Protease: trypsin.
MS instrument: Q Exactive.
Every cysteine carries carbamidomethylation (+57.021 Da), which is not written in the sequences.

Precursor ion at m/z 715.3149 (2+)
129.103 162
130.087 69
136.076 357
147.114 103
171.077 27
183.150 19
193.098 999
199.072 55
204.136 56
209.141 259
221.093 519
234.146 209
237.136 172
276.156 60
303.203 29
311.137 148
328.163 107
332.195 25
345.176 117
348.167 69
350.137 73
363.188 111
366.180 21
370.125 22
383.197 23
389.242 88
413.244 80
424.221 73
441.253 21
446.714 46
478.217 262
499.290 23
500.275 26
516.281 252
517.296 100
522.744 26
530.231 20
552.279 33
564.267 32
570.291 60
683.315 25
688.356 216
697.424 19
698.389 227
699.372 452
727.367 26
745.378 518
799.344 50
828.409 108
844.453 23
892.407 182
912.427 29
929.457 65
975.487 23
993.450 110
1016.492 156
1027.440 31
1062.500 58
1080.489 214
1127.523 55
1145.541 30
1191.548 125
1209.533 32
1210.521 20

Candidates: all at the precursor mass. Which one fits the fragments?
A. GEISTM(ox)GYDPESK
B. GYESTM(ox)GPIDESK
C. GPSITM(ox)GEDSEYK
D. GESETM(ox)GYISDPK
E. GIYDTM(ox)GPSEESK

B: GYESTM(ox)GPIDESK. Matched b and y ions: 3 for A, 13 for B, 1 for C, 1 for D and 3 for E.

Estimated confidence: 99%
Fragment matches:
  193.10 a(2)
  221.09 b(2)
  745.38 y(7)
  136.08 Y immonium
  478.22 y(4)
  688.36 y(6)
  1080.49 y(10)
  234.15 y(2)
  892.41 y(8)
  129.10 y(1)-H2O
  1016.49 y(10)-CH4SO
  345.18 y(3)-H2O
  363.19 y(3)
  993.45 y(9)
  828.41 y(8)-CH4SO
  147.11 y(1)
  350.14 b(3)
  130.09 y(1)-NH3
  929.46 y(9)-CH4SO
  446.71 y(8)++
  1209.53 y(11)
  1145.54 y(11)-CH4SO
  727.37 y(7)-H2O
  683.32 p-CH4SO++
  383.20 internal GPID